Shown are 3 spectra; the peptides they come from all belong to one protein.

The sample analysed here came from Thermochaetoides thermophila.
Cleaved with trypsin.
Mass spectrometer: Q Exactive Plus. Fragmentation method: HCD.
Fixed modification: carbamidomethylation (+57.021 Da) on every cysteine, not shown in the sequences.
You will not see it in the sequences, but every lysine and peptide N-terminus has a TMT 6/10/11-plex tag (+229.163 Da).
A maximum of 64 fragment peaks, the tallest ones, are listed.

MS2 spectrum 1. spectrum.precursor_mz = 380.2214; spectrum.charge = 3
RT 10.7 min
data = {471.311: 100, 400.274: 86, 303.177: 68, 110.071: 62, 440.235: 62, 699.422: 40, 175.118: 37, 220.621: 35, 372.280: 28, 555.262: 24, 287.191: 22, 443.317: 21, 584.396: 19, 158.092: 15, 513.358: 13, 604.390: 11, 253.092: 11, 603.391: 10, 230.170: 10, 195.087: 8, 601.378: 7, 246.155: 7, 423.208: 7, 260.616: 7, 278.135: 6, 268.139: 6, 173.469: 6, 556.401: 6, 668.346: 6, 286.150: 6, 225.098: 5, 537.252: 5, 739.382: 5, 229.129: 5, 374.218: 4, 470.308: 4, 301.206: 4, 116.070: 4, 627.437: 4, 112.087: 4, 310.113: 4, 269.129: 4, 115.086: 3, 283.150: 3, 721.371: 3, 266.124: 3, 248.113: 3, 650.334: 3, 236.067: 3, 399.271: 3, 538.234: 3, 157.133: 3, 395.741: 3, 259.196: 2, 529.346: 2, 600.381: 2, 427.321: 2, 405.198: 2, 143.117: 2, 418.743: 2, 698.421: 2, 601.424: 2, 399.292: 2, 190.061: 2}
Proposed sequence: GLALDHGAR
Estimated confidence: very high
Identified fragments:
- 110.071: imm H
- 112.087: imm R-NH3
- 158.092: y1-NH3
- 175.118: y1
- 195.087: internal-HG
- 220.621: y4^2
- 225.098: internal-DH-CO
- 229.129: y2-NH3
- 230.170: intact tag
- 246.155: y2
- 253.092: internal-DH
- 259.196: a1
- 266.124: internal-HGA
- 269.129: y5-H2O^2
- 278.135: y5^2
- 286.150: y3-NH3
- 287.191: b1
- 303.177: y3
- 310.113: internal-DHG
- 372.280: a2
- 374.218: precursor-H2O^3
- 400.274: b2
- 418.743: b6^2
- 423.208: y4-NH3
- 440.235: y4
- 443.317: a3
- 471.311: b3
- 537.252: y5-H2O
- 538.234: y5-NH3
- 555.262: y5
- 556.401: a4
- 584.396: b4
- 650.334: y6-H2O
- 668.346: y6
- 699.422: b5
- 721.371: y7-H2O
- 739.382: y7

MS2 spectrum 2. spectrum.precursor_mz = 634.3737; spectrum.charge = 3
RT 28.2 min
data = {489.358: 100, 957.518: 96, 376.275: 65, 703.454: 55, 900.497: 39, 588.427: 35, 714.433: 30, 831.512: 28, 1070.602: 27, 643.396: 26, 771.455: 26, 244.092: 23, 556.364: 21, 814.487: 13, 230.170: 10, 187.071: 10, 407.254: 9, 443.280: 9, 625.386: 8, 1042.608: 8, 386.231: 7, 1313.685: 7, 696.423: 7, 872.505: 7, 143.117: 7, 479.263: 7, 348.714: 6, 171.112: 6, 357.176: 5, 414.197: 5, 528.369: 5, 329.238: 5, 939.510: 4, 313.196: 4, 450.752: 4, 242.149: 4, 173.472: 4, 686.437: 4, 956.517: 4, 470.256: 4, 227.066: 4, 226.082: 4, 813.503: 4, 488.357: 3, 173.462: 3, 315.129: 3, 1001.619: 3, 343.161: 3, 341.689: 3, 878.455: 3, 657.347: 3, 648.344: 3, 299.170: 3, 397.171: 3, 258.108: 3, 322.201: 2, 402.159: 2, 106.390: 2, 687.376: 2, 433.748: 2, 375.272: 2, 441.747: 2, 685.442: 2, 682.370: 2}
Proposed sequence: VNISAGEGLQDVLK
Estimated confidence: very high
Identified fragments:
- 143.117: internal-GL-CO
- 171.112: internal-GL
- 187.071: internal-GE
- 230.170: intact tag
- 242.149: internal-LQ
- 244.092: internal-QD
- 258.108: internal-AGE
- 299.170: internal-GLQ
- 315.129: internal-AGEG
- 329.238: b1
- 343.161: internal-QDV
- 357.176: internal-LQD
- 376.275: y1
- 407.254: y5-H2O^2
- 414.197: internal-GLQD
- 443.280: b2
- 489.358: y2
- 528.369: a3
- 556.364: b3
- 588.427: y3
- 625.386: b4-H2O
- 643.396: b4
- 685.442: y4-H2O
- 686.437: a5
- 696.423: b5-H2O
- 703.454: y4
- 714.433: b5
- 771.455: b6
- 813.503: y5-H2O
- 814.487: y5-NH3
- 831.512: y5
- 872.505: a7
- 900.497: b7
- 939.510: b8-H2O
- 957.518: b8
- 1001.619: y7
- 1042.608: a9
- 1070.602: b9
- 1313.685: b11

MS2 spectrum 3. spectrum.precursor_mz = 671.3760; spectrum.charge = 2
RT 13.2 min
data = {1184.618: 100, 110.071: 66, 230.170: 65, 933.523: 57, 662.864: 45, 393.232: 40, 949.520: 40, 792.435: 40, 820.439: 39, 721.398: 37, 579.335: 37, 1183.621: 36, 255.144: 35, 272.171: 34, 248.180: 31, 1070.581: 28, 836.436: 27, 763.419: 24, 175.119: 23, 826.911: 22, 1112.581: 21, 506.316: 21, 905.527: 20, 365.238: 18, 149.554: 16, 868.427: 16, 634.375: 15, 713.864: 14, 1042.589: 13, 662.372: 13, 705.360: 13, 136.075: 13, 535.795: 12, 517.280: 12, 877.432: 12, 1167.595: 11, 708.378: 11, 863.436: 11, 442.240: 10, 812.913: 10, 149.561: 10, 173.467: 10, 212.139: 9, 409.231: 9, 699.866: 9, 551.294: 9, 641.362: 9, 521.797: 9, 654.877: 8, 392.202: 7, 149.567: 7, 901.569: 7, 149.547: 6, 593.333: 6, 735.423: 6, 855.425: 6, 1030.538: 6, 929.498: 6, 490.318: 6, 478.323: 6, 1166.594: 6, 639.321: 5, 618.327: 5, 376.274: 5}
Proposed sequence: YIQEGLHPR
Estimated confidence: very high
Identified fragments:
- 110.071: imm H
- 136.075: imm Y
- 175.119: y1
- 230.170: intact tag
- 255.144: y2-NH3
- 272.171: y2
- 365.238: a1
- 392.202: y3-NH3
- 393.232: b1
- 409.231: y3
- 478.323: a2
- 506.316: b2
- 535.795: b7^2
- 579.335: y5
- 634.375: b3
- 662.372: precursor-H2O^2
- 662.864: precursor-NH3^2
- 708.378: y6
- 735.423: a4
- 763.419: b4
- 820.439: b5
- 836.436: y7
- 905.527: a6
- 933.523: b6
- 949.520: y8
- 1042.589: a7
- 1070.581: b7

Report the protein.
T-complex protein 1 subunit zeta (CTHT_0019120, G0S2Z9, Chaetomium thermophilum).

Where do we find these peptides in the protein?
VNISAGEGLQDVLK (22-35), YIQEGLHPR (109-117), GLALDHGAR (209-217).

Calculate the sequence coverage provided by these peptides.
Coverage = 32/546 residues = 6%.